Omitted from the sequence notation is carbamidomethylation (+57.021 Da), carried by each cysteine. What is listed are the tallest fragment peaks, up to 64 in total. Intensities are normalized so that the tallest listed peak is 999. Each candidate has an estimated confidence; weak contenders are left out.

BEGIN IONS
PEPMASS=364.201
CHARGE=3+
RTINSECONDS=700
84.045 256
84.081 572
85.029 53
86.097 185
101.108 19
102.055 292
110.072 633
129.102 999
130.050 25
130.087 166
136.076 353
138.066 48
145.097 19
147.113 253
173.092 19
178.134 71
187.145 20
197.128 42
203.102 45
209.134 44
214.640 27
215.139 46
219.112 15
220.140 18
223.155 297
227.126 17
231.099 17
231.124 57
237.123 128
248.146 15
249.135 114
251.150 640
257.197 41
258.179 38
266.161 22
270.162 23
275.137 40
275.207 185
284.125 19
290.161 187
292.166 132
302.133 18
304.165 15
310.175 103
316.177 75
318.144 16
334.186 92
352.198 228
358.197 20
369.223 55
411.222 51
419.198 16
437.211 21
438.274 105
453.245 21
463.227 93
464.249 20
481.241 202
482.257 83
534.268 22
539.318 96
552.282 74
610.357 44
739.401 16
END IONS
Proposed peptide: HLTEATYKK (99%)
Modifications: none
Formula: C49H79N13O15
Calculated monoisotopic mass: 1089.5819 Da
Share of listed intensity explained: 83%
Bonds covered: 7 of 8
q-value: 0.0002
Protein: Arginine kinase (DPMN_045310, A0A9D4I1A3)
Neutral mass: 1089.581 Da
Residues the ladder does not order: H1-L2
Annotated peaks: 84.045 imm E-H2O | 84.081 imm K-NH3 | 86.097 imm L/I | 101.108 imm K | 102.055 imm E | 110.072 imm H | 129.102 y1-H2O | 130.087 y1-NH3 | 136.076 imm Y | 145.097 internal AT-CO | 147.113 y1 | 173.092 internal AT | 187.145 internal LT-CO | 197.128 internal LT-H2O | 203.102 internal TE-CO | 215.139 internal LT | 223.155 a2 | 231.099 internal TE | 251.150 b2 | 257.197 y2-H2O | 258.179 y2-NH3 | 270.162 y4²⁺ | 275.207 y2 | 284.125 internal TEA-H2O | 292.166 internal YK | 302.133 internal TEA | 334.186 b3-H2O | 352.198 b3 | 358.197 p-H2O³⁺ | 438.274 y3 | 453.245 a4 | 463.227 b4-H2O | 464.249 internal ATYK | 481.241 b4 | 534.268 b5-H2O | 539.318 y4 | 552.282 b5 | 610.357 y5 | 739.401 y6

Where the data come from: The sample originates from Dreissena polymorpha. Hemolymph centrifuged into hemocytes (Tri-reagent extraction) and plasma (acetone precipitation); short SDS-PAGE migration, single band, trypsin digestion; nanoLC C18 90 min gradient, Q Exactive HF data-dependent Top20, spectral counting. The peptides come from proteins digested with trypsin. Acquisition instrument: Q Exactive HF.